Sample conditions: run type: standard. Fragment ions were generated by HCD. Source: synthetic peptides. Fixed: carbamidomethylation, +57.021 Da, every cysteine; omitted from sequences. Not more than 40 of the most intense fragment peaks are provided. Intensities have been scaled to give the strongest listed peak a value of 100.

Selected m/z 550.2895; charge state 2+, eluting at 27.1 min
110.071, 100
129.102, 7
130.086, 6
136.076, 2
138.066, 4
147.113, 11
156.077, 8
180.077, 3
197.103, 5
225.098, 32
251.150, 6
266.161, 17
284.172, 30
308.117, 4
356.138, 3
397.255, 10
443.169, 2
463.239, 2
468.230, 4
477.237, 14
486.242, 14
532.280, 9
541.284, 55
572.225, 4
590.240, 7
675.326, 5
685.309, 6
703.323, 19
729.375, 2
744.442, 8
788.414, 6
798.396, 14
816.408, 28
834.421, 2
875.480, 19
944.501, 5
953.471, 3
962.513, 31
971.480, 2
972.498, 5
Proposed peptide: HSMSFILHK, probability 99%
Chemical formula: C50H78N14O12S; Precursor error: +0.0 ppm; Cleavages seen: 8 of 8; Neutral mass: 1098.564 Da
Matched peaks: y1 (147.113), y2 (284.172), y3 (397.255), y6 (744.442), y7 (875.480), y8 (962.513), b2 (225.098), b3 (356.138), b4 (443.169), b5 (590.240), b6 (703.323), b7 (816.408), b8 (953.471), b8^2+ (477.237), y1-H2O (129.102), y1-NH3 (130.086), y2-H2O (266.161), y8-H2O (944.501), b5-H2O (572.225), b6-H2O (685.309), b7-H2O (798.396), b8-H2O^2+ (468.230), a2 (197.103), a6 (675.326), a7 (788.414), p-H2O^2+ (541.284), internal-LH (251.150), imm H (110.071)